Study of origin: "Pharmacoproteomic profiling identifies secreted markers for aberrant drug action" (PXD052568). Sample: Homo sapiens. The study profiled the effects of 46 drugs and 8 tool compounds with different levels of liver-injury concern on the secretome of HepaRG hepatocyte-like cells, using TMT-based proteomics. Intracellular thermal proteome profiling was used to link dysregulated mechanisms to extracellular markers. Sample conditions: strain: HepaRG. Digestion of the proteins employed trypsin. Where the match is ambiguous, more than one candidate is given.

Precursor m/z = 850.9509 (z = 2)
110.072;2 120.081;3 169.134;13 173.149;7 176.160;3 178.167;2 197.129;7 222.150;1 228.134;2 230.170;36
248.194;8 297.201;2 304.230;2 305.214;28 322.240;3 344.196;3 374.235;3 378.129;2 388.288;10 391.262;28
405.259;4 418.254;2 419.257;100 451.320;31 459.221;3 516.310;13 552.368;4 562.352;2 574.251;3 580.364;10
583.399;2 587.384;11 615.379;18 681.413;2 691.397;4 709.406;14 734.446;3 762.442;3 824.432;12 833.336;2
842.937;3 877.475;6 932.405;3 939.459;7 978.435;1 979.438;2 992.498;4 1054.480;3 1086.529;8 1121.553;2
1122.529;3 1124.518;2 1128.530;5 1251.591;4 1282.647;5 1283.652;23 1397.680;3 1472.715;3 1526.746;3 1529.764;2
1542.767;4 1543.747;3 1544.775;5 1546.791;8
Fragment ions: b1 at 419.26, y1 at 451.32, a1 at 391.26, tag ion at 305.21, b3 at 615.38, y3 at 709.41, b2 at 516.31, int(PV-CO) at 169.13, y4 at 824.43, a3 at 587.38, y2 at 580.36, y6 at 1086.53, int(PV) at 197.13, y5 at 939.46, b5 at 877.48, y8 at 1282.65, b6 at 992.50, y3-H2O at 691.40, int(PVFDD) at 574.25, int(PVF) at 344.20, int(PVFD) at 459.22, F immonium at 120.08, b4 at 762.44, int(FDD) at 378.13, y2-H2O at 562.35, b7 at 1121.55
Sequences that fit:
* [TMTpro]-NPVFDDEEK[TMTpro]	confident, 99%
Modifications: a TMTpro tag on the N-terminus and a TMTpro tag on K9; Calculated monoisotopic mass: 1699.8914 Da; Precursor error: -2.4 ppm; Cleavages seen: 8 of 8; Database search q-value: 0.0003; Protein match: ADP-ribosylation factor-binding protein GGA3 (GGA3, Q9NZ52); Protein's organism: Homo sapiens